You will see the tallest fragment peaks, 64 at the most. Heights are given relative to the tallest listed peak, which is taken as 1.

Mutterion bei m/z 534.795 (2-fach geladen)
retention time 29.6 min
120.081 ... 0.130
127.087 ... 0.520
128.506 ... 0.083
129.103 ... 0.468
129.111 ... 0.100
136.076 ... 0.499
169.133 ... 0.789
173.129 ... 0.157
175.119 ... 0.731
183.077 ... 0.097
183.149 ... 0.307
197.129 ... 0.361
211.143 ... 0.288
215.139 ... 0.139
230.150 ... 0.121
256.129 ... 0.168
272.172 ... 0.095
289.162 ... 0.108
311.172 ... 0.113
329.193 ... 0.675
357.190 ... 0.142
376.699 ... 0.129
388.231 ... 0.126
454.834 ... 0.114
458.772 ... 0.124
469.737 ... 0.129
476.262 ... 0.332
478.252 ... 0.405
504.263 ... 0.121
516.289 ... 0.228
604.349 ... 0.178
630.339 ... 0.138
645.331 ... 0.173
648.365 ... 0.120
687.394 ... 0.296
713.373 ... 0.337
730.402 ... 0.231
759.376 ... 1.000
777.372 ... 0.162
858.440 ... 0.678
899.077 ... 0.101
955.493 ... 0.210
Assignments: {"759.376": "y6", "175.119": "y1", "858.440": "y7", "478.252": "y8^2", "183.149": "a2", "211.143": "b2", "516.289": "y4", "955.493": "y8", "645.331": "y5", "469.737": "y8-17^2", "388.231": "y3", "311.172": "PVN internal", "289.162": "y2"}
Peptide: LPVNEQVNR
Confidence: 99%
Formula: C45H77N15O15 | Monoisotopic mass: 1067.5724 Da | Intensity explained: 39% | Bonds covered: 8 of 8 | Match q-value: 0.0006 | Protein: Guanylate cyclase domain-containing protein (PTSG_10115, F2UPJ2) | Residues: 491-499 | Taxon: Salpingoeca rosetta | Measured neutral mass: 1067.575 Da

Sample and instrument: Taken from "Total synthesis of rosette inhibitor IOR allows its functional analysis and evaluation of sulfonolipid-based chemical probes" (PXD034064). The study examines the function and protein binding partners of the bacterial sulfonolipid IOR-1A, an inhibitor of rosette formation in the choanoflagellate Salpingoeca rosetta. Synthetic photoaffinity IOR probes were applied to live cells or lysates of S. rosetta and of the bacteria Algoriphagus machipongonensis and Echinicola pacifica. After UV crosslinking, probe-bound proteins were enriched and identified by chemical proteomics. Photoaffinity probe (7.5 µM) labelling with UV crosslinking, then click chemistry to biotin-TAMRA. Streptavidin enrichment with on-bead trypsin/Lys-C digestion, or in-gel digestion. Nano-LC on a 50 cm C18 column, DDA on Q Exactive Plus/HF. The digestion used trypsin.